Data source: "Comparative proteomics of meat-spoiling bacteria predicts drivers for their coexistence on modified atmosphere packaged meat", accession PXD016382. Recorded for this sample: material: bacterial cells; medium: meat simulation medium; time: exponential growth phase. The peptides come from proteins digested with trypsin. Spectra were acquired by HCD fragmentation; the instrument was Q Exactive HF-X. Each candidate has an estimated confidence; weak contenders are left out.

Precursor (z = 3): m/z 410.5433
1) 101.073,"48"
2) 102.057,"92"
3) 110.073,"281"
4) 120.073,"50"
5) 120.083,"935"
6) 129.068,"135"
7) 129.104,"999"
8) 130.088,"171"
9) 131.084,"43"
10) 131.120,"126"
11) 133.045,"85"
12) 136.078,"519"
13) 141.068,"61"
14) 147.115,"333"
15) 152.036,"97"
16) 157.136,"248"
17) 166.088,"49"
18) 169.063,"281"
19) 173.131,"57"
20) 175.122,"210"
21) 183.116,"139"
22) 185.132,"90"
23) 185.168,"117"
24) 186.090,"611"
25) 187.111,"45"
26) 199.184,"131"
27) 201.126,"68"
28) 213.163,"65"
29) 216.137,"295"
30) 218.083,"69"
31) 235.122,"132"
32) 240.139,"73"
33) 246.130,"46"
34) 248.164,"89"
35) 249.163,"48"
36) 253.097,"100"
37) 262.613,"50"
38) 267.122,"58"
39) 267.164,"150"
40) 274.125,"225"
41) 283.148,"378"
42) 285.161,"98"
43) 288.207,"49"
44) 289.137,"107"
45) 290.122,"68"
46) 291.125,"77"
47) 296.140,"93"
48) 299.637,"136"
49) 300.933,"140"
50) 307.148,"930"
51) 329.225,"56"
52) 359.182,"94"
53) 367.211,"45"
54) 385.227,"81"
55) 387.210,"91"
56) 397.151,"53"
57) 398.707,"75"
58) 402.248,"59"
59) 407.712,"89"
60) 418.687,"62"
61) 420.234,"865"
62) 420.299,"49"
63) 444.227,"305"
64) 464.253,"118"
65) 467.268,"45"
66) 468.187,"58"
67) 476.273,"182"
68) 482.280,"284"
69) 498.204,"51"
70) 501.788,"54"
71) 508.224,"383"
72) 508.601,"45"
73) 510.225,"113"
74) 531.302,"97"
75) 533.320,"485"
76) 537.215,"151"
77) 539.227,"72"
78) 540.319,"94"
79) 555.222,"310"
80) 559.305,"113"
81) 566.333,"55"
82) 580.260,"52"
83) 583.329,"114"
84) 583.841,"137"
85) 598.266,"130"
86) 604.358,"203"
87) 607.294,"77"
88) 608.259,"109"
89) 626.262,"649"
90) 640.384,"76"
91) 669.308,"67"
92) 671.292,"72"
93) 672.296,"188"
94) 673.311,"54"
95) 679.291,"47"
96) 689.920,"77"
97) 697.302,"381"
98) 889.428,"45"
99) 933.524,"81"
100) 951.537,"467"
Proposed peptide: SAHDSGAALIC[Carbamidomethyl]K
Confidence: secure
Elemental formula: C50H84N16O18S; Calculated mass: 1228.5870 Da; Error: +17.1 ppm; Share of listed intensity explained: 40%; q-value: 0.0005; Organism: Carnobacterium divergens; Measured neutral mass: 1228.608 Da; Residues whose order the peaks leave open: S1-H3, D4-S5
Annotation:
- Imm-H, 110.073
- y1-H2O, 129.104
- y1-NH3, 130.088
- a2, 131.084
- Imm-C(cam), 133.045
- b2-H2O, 141.068
- y1, 147.115
- y4^2, 267.164
- y2-H2O, 289.137
- y2-NH3, 290.122
- b3, 296.140
- y2, 307.148
- int(LIC[Carbamidomethyl]), 387.210
- int(HDSG), 397.151
- y3, 420.234
- b5, 498.204
- y4, 533.320
- b6-H2O, 537.215
- b6, 555.222
- a7, 598.266
- y5, 604.358
- b7-H2O, 608.259
- b7, 626.262
- a8, 669.308
- b8-H2O, 679.291
- b8, 697.302